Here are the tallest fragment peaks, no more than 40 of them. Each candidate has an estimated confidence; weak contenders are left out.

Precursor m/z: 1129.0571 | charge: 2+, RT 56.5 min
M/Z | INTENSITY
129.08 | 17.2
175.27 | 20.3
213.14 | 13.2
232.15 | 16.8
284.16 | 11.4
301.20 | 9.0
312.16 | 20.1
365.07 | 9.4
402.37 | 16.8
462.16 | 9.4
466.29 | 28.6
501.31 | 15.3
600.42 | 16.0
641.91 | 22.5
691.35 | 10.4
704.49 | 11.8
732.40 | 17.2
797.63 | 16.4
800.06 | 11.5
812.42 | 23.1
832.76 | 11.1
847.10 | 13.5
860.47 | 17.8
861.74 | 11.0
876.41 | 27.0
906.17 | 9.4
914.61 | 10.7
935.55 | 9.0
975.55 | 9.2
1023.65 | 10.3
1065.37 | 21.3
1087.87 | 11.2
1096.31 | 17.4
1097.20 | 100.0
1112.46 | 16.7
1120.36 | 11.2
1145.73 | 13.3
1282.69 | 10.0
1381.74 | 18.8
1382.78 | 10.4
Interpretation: TGAFFAHQHDGIVPDVVTM(ox)AK
How sure: strong, 90%
Could also be: none
Precursor error: -0.0 ppm
Explained intensity: 42%
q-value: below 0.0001
Explained peaks: 466.29 y4, 876.41 y8, 975.55 y9 +V, 1145.73 y11 +GI, 732.40 b7, 860.47 b8 +Q, 1112.46 b10 +HD, 1282.69 b12 +GI, 641.91 b12(2+), 1381.74 b13 +V, 691.35 b13(2+), 797.63 b15(2+) +PD, 847.10 b16(2+) +V, 129.08 y1-H2O, 213.14 b3-NH3, 704.49 a7, 1120.36 precursor-H2O(2+), 1382.78 b13 iso1

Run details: Material from Mycolicibacterium smegmatis was analysed. Experimental condition: material: whole cells; medium: Middlebrook 7H9; time: mid-exponential phase (OD600 0.8); genotype: nagA deletion mutant. Proteolysis was carried out with trypsin. Tandem mass spectra were obtained on Orbitrap Fusion. Fragment masses are of low resolution, good to about 0.5 m/z.